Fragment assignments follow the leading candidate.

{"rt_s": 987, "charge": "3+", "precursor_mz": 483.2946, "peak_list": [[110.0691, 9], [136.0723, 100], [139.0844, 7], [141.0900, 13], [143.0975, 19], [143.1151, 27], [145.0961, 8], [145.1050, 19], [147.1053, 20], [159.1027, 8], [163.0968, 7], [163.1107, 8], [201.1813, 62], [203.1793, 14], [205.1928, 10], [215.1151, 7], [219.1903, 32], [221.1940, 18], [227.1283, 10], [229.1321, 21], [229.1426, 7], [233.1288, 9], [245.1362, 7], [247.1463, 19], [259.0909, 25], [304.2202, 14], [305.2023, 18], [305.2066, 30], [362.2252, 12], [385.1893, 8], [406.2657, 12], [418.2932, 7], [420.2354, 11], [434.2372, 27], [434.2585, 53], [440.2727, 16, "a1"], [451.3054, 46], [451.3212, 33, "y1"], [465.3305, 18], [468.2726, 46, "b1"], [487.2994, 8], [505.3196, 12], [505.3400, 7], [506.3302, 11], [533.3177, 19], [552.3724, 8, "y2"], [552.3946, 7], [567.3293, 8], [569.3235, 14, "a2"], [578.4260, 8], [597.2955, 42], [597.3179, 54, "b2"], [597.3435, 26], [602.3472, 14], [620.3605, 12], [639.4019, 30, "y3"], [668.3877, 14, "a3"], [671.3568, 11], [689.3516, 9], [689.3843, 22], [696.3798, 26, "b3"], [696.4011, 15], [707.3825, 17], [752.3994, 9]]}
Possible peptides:
1) (itraq8)-YEVLSTK(itraq8), 0.98
Modified residues: an iTRAQ 8-plex tag on the N-terminus and an iTRAQ 8-plex tag on K7
Formula: C52[13C]14H110N14[15N]2O19
Monoisotopic mass: 1446.8544 Da
Mass error: +5.3 ppm
Bonds covered: 6 of 6
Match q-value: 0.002
Neutral mass: 1446.862 Da
Order not fixed by the main ion series: none

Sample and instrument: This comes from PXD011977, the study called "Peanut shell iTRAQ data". This sample is of Arachis hypogaea origin. The protease used was trypsin. The experiment used TripleTOF 5600 as its mass spectrometer.